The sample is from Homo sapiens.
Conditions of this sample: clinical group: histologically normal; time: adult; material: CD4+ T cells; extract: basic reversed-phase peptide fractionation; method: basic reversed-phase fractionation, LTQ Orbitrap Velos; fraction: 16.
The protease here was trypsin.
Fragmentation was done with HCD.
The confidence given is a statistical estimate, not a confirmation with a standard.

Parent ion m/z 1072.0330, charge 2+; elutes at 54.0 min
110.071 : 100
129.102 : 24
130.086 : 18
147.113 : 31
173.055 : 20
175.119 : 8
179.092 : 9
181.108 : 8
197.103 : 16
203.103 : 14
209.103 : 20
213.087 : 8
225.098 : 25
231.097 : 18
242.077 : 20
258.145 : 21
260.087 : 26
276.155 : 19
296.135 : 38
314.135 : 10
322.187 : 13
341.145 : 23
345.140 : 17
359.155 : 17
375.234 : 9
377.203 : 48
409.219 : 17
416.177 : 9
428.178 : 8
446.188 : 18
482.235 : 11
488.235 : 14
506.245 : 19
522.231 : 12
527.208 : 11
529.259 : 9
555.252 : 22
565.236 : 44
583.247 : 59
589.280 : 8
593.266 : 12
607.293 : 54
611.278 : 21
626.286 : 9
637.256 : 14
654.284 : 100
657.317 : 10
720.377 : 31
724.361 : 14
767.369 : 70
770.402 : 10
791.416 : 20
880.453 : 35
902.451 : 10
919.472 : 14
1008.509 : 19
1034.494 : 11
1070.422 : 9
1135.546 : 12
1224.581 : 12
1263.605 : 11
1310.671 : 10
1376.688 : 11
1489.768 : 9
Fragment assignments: y1 (147.113); y2 (276.155); y3 (377.203); y4 (506.245); y5 (607.293); y6 (720.377); y7 (791.416); y8 (919.472); y9 (1034.494); y10 (1135.546); y11 (1263.605); y12 (1376.688); y13 (1489.768); b1 (173.055); b2 (260.087); b3 (359.155); b4 (446.188); b5 (583.247); b6 (654.284); b7 (767.369); b8 (880.453); b9 (1008.509); b11 (1224.581); y1-H2O (129.102); y1-NH3 (130.086); y2-H2O (258.145); y4-H2O (488.235); y5-H2O (589.280); y8-NH3 (902.451); b2-H2O (242.077); b3-H2O (341.145); b4-H2O (428.178); b5-H2O (565.236); a5 (555.252); a6 (626.286); HA-CO internal (181.108); SH-CO internal (197.103); TE-CO internal (203.103); HA internal (209.103); TE-H2O internal (213.087); SH internal (225.098); TE internal (231.097); SHA internal (296.135); HAI internal (322.187); QTD internal (345.140); SHAI internal (409.219); TDQA internal (416.177); immonium H (110.071)
Plausible peptides: {"[+43.0058]-ESVSHAILQTDQALTETEK": 0.99}
PTMs: carbamylation on the N-terminus | Elemental formula: C89H147N25O36 | Monoisotopic mass: 2142.0441 Da | Mass error: +3.4 ppm | Backbone bonds with an ion: 18 of 18 | From protein: Guanylate-binding protein 5 (GBP5, Q96PP8) | Residues: 467-485 | Protein's organism: Homo sapiens | Neutral mass: 2142.051 Da | Order not shown by the fragments: none